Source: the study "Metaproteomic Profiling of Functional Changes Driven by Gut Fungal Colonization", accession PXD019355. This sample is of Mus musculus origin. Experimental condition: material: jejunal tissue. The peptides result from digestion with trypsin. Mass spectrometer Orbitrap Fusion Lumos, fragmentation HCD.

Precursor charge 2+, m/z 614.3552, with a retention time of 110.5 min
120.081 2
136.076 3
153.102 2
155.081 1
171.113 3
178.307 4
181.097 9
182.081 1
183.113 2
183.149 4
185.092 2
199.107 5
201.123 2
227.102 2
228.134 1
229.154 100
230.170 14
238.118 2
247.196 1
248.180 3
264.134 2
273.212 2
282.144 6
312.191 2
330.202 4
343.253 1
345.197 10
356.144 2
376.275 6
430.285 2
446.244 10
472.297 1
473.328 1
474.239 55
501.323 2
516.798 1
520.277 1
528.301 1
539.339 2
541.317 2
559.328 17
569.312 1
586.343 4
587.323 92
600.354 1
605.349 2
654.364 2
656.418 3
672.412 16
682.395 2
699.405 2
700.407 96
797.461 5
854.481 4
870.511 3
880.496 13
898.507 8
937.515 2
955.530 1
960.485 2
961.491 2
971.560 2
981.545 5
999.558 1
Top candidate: [TMT6plex]-DEILPTTPI
Est. probability: 99%
Alternative assignments: none found
Theoretical neutral mass: 1226.6961 Da | Precursor error: -0.2 ppm | Bonds covered: 7 of 8 | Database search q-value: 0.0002 | From protein: Small ribosomal subunit protein uS3 (Rps3, P62908) | Protein positions: 215-223 | Organism: Mus musculus | Peptide ends: one end was not made by the enzyme | Residues whose order the peaks leave open: P8-I9
Marked peaks: int PT-CO 171.113; int PT-H2O 181.097; int PT 199.107; y_2 229.154; whole tag 230.170; y_3-H2O 312.191; y_3 330.202; b_1 345.197; a_2 446.244; b_2 474.239; y_5 528.301; a_3 559.328; b_3-H2O 569.312; b_3 587.323; prec-H2O++ 605.349; a_4 672.412; b_4-H2O 682.395; b_4 700.407; b_5 797.461; a_6 870.511; b_6-H2O 880.496; b_6 898.507; a_7 971.560; b_7-H2O 981.545; b_7 999.558